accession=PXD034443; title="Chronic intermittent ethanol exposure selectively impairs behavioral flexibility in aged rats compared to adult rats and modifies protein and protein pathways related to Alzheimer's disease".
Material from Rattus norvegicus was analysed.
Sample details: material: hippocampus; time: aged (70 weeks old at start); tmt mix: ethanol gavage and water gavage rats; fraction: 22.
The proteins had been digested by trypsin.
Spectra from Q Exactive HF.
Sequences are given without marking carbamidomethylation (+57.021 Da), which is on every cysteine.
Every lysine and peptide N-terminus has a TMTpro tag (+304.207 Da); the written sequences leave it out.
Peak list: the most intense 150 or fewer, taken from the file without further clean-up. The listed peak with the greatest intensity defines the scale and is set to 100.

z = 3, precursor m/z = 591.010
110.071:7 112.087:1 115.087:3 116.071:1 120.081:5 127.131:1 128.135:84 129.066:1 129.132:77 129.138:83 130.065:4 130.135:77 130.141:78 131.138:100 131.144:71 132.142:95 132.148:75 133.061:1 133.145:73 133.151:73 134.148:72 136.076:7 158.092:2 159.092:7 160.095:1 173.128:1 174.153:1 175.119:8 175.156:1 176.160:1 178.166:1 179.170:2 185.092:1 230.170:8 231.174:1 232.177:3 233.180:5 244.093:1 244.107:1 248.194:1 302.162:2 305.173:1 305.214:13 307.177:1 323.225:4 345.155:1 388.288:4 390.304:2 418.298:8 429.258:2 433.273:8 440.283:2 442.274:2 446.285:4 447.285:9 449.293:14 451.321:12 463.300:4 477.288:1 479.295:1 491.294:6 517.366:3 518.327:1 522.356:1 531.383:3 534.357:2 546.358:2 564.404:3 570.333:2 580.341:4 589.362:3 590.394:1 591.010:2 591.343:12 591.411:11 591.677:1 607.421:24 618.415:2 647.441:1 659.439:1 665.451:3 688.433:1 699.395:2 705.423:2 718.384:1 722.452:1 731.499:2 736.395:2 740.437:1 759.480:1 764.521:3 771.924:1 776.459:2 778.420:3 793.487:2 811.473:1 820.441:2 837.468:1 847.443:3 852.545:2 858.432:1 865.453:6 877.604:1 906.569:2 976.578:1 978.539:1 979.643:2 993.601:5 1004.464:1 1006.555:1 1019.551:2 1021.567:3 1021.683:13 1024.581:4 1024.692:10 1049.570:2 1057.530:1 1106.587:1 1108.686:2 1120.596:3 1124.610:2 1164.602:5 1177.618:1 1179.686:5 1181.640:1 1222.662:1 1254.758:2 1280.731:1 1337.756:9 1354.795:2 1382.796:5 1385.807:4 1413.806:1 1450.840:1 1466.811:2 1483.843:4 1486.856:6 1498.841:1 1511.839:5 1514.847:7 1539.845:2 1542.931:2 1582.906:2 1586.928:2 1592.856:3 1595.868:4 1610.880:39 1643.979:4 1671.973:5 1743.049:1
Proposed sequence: WTWSIADKR (almost certain, 99%)
Matched intensity: 74%
Backbone bonds with an ion: 8 of 8
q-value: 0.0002
Observed mass: 1770.008 Da
Residues whose order the peaks leave open: none
Assignments:
mz,ion
175.119,y1
607.421,y2
722.452,y3
793.487,y4
906.569,y5
993.601,y6
1179.686,y7
1280.731,y8
491.294,b1
778.420,b3
865.453,b4
978.539,b5
1049.570,b6
1164.602,b7
158.092,y1-NH3
705.423,y3-NH3
776.459,y4-NH3
976.578,y6-NH3
847.443,b4-H2O
463.300,a1
591.010,precursor+++
112.087,Imm-R-NH3
159.092,Imm-W
305.214,whole tag
127.131,tag reporter
128.135,tag reporter
129.132,tag reporter
129.138,tag reporter
130.135,tag reporter
130.141,tag reporter
131.138,tag reporter
131.144,tag reporter
132.142,tag reporter
132.148,tag reporter
133.145,tag reporter
133.151,tag reporter
134.148,tag reporter
160.095,Imm-W M+1